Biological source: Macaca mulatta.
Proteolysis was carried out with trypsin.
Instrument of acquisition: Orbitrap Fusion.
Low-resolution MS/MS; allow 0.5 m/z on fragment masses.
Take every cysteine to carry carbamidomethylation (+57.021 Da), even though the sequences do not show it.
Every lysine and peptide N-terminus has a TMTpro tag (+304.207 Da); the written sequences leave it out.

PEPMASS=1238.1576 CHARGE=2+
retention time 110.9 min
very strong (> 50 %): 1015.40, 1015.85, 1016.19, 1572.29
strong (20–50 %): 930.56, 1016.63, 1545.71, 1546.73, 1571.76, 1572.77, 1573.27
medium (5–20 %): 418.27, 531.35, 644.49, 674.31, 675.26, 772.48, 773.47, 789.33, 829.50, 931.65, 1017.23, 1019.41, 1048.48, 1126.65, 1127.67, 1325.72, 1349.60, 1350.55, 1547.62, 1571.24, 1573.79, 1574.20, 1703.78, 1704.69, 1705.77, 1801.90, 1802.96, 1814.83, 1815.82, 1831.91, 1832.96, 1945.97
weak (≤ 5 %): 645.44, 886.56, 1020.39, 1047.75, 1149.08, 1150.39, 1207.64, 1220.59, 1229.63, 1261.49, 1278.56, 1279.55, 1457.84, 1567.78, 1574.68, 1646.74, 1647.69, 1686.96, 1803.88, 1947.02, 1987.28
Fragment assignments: 418.27 b1 | 531.35 b2 | 644.49 b3 | 645.44 b3 isotope | 674.31 y6 | 772.48 b4 | 789.33 y7 | 829.50 b5 | 930.56 b6 | 931.65 b6 isotope | 1019.41 y9 | 1020.39 y9 isotope | 1126.65 b8 | 1127.67 b8 isotope | 1150.39 y10 | 1261.49 y11-NH3 | 1278.56 y11 | 1279.55 y11 isotope | 1325.72 b10 | 1349.60 y12 | 1350.55 y12 isotope | 1545.71 y14 | 1546.73 y14 isotope | 1646.74 y15 | 1647.69 y15 isotope | 1686.96 b13 | 1703.78 y16 | 1704.69 y16 isotope | 1801.90 b14 | 1802.96 b14 isotope | 1814.83 y17-NH3 | 1815.82 y17-NH3 isotope | 1831.91 y17
Match: ILLQGTPVAQMTEDAIDAER
Confidence: confident, 99%
Could also be: nothing close
Mods: only the fixed ones | Monoisotopic mass: 2474.3011 Da | Explained intensity: 40% | Cleavages seen: 12 of 19 | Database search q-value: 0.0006 | Residues whose order the peaks leave open: P7-V8, T12-E13, A15-R20